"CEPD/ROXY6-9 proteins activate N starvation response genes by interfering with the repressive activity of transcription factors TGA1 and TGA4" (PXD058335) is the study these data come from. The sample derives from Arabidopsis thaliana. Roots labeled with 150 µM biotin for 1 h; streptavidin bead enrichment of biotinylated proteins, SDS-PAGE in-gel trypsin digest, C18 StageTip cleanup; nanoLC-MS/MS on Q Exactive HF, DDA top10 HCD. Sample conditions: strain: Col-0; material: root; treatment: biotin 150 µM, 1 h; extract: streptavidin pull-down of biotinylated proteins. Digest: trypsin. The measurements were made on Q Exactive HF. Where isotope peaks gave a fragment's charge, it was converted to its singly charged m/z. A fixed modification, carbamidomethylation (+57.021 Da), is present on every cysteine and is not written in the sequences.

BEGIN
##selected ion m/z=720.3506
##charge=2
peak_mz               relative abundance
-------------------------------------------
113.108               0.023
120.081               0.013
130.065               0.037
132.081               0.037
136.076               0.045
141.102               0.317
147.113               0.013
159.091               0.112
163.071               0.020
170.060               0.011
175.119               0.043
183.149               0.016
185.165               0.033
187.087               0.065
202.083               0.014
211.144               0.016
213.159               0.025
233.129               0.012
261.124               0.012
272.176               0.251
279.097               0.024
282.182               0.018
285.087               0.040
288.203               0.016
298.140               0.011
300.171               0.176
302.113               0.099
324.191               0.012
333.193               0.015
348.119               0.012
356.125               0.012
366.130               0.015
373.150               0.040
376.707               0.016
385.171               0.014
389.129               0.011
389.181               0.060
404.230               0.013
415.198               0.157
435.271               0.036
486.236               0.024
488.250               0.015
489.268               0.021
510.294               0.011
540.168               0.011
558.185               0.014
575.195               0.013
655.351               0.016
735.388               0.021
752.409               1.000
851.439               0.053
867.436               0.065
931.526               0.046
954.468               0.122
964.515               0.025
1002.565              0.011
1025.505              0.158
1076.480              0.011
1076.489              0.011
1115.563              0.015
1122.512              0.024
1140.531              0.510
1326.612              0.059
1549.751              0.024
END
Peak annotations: 175.119 (y1), 288.203 (y2), 435.271 (y3), 655.351 (y5), 752.409 (y6), 376.707 (y6++), 867.436 (y7), 954.468 (y8), 1025.505 (y9), 1140.531 (y10), 1326.612 (y11), 300.171 (b2), 415.198 (b3), 486.236 (b4), 735.388 (y6-NH3), 1122.512 (y10-H2O), 272.176 (a2), 302.113 (int(WD)), 373.150 (int(WDA)), 389.129 (int(DASD)), 120.081 (imm. F), 136.076 (imm. Y), 159.091 (imm. W)
Candidates, best first:
#1 IWDASDPGYFLR, very strong, 99%
Modified residues: none | Molecular formula: C68H94N16O19 | Theoretical neutral mass: 1438.6881 Da | Mass error: -1.0 ppm | Matched intensity: 72% | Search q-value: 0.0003